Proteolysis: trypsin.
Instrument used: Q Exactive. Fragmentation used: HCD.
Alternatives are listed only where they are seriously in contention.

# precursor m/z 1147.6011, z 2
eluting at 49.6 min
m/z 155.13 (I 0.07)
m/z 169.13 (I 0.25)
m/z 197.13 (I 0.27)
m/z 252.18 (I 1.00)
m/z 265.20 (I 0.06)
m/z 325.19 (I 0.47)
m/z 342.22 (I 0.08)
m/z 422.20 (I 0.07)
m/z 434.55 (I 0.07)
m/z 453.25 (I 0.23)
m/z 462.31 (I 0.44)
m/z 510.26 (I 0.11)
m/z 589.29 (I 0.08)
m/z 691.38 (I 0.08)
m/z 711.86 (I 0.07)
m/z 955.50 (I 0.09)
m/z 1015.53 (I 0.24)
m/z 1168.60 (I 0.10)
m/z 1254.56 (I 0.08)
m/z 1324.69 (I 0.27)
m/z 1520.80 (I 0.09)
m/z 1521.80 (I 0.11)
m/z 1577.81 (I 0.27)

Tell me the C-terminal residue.
Lysine, written K.

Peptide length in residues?
It has 22 residues.

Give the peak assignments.
155.13 y1 +K(+8), 252.18 y2 +P, 462.31 y4 +PI, 691.38 y7 +GGD, 955.50 y9 +TY, 1168.60 y11 +NV, 1324.69 y13 +GV, 1520.80 y15 +PV, 1577.81 y16 +G, 1015.53 y20 2+, 589.29 b5, 169.13 internal PV-CO, 197.13 internal PV, 510.26 internal PVQQG, 1521.80 y15 13C

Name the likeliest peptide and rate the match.
YTPVQQGPVGVNVTYGGDPIPK(+8) 0.99